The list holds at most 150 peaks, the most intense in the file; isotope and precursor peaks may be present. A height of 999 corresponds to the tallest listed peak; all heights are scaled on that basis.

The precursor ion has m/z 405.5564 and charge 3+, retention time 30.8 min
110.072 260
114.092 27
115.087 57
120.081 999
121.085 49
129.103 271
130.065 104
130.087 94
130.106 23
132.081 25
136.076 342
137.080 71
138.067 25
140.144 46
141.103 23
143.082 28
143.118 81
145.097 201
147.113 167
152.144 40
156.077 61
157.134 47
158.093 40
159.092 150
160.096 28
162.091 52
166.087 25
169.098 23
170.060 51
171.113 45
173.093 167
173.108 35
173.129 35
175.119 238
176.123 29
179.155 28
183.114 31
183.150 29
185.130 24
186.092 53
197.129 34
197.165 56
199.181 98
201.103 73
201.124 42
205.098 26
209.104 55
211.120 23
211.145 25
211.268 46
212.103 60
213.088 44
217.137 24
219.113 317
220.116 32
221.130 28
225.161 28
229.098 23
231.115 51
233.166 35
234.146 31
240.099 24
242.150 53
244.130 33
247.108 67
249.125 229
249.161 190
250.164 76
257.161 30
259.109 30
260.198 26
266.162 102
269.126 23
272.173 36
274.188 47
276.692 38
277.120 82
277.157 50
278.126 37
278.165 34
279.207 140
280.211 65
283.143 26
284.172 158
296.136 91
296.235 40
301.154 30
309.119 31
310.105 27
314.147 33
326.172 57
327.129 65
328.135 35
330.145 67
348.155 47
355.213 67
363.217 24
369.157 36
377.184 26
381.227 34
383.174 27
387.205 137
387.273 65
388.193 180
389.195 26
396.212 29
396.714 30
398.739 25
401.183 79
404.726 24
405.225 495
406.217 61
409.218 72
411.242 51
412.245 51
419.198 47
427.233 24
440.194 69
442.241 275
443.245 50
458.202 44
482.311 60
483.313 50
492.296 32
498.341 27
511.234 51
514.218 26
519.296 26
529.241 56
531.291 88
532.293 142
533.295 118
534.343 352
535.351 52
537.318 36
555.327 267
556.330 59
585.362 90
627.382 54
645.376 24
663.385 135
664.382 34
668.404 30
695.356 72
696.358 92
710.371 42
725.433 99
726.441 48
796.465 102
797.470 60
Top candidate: [+42.0106]-GFTAAGILSAHK (prob. 85%)
Molecular formula: C55H87N15O16; Calculated mass: 1213.6455 Da; Bonds covered: 10 of 11; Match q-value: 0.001; From protein: Pyrroline-5-carboxylate reductase 2 (PYCR2, Q96C36); Position in protein: 18-29; Protein's organism: Homo sapiens; Precursor neutral mass: 1213.647 Da
Peak labels: 110.072 -> imm H, 120.081 -> imm F, 121.085 -> imm F M+1, 129.103 -> y1-H2O+, 130.087 -> y1-NH3+, 130.106 -> y1-H2O+ M+1, 147.113 -> y1+, 219.113 -> a2+, 220.116 -> a2+ M+1, 229.098 -> b2-H2O+, 242.150 -> int(AGI), 244.130 -> int(TAA), 247.108 -> b2+, 266.162 -> y2-H2O+, 278.126 -> int(SAH-H2O), 278.165 -> y5++, 284.172 -> y2+, 296.136 -> int(SAH), 301.154 -> int(TAAG), 330.145 -> b3-H2O+, 348.155 -> b3+, 355.213 -> y3+, 363.217 -> y7++, 398.739 -> y8++, 401.183 -> b4-H2O+, 409.218 -> int(LSAH), 419.198 -> b4+, 442.241 -> y4+, 443.245 -> y4+ M+1, 529.241 -> b6-H2O+, 537.318 -> y5-H2O+, 555.327 -> y5+, 556.330 -> y5+ M+1, 668.404 -> y6+, 725.433 -> y7+, 726.441 -> y7+ M+1, 796.465 -> y8+, 797.470 -> y8+ M+1

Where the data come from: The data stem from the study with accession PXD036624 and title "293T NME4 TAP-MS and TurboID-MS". Sample organism: Homo sapiens. Recorded for this sample: strain: HEK293T; material: cells; treatment: bait: NME4. The peptides result from digestion with trypsin. Peptides were fragmented with HCD and the spectra were recorded on Q Exactive HF.